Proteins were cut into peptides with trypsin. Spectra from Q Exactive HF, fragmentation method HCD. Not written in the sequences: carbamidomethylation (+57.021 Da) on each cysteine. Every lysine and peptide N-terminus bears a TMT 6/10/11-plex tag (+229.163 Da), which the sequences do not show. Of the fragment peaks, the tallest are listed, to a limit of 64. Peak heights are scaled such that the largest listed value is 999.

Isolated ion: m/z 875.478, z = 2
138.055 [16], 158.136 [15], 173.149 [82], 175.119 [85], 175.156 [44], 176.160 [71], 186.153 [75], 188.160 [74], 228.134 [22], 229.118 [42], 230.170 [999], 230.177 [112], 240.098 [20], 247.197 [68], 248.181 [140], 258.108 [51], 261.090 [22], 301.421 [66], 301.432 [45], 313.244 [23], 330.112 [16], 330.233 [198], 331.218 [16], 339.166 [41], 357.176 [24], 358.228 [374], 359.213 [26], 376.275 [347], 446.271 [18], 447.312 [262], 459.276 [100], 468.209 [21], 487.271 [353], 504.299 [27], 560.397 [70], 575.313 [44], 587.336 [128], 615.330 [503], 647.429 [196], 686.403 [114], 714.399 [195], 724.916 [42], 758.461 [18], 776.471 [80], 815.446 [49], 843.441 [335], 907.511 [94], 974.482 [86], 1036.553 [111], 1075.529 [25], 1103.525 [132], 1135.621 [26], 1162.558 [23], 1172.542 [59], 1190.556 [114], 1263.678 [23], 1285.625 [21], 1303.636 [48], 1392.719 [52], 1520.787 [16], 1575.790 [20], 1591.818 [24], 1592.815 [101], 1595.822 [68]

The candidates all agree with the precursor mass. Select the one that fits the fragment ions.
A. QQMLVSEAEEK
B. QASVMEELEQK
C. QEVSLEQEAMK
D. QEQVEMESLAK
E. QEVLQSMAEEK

D

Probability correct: 99%
Labelled peaks: {"228.13": "internal-QV", "229.12": "internal-VE", "230.17": "cleaved tag", "240.10": "internal-EQ-18", "258.11": "internal-EQ", "261.09": "internal-EM", "330.23": "a1", "339.17": "internal-EQV-18", "357.18": "internal-EQV", "358.23": "b1", "376.28": "y1", "447.31": "y2", "459.28": "a2", "487.27": "b2", "560.40": "y3", "587.34": "a3", "615.33": "b3", "647.43": "y4", "686.40": "a4", "714.40": "b4", "758.46": "y5-18", "776.47": "y5", "815.45": "a5", "843.44": "b5", "907.51": "y6", "974.48": "b6", "1036.55": "y7", "1075.53": "a7", "1103.53": "b7", "1135.62": "y8", "1162.56": "a8", "1172.54": "b8-18", "1190.56": "b8", "1263.68": "y9", "1285.63": "b9-18", "1303.64": "b9", "1392.72": "y10"}